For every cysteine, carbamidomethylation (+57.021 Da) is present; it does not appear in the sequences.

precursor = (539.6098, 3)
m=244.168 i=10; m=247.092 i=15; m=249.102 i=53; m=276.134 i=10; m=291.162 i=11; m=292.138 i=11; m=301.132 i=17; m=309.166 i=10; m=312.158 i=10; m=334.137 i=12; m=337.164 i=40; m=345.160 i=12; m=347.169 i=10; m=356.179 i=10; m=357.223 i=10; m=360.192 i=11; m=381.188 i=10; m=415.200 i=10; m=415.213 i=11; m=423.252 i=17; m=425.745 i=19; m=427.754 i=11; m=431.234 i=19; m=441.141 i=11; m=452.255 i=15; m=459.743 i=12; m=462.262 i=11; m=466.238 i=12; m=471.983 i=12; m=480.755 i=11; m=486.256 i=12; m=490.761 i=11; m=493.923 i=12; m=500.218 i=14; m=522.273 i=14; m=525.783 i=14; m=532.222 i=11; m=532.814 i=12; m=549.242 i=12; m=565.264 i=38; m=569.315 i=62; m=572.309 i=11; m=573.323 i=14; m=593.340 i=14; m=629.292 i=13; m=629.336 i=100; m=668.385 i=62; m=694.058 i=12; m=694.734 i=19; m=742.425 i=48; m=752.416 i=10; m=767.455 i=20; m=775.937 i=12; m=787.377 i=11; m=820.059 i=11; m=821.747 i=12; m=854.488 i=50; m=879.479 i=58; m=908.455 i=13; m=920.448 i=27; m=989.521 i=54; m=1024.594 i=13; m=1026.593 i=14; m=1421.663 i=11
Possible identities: {"AMGEFGAVSVVSGHIR": "90%"}
PTMs: none; Molecular formula: C70H113N21O21S; Source protein: Sulfate transport system permease protein CysW (CCNA_01669, A0A0H3C755); Residues: 214-229; Protein's organism: Caulobacter vibrioides; Precursor neutral mass: 1615.808 Da
Explained peaks: y(5) = 569.315 | y(6) = 668.385 | y(7) = 767.455 | y(8) = 854.488 | y(10) = 1024.594

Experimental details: Sample organism: Caulobacter vibrioides NA1000. The sample: strain: NA1000; material: whole cells. Proteins were subjected to digestion with trypsin. Source instrument: timsTOF Pro.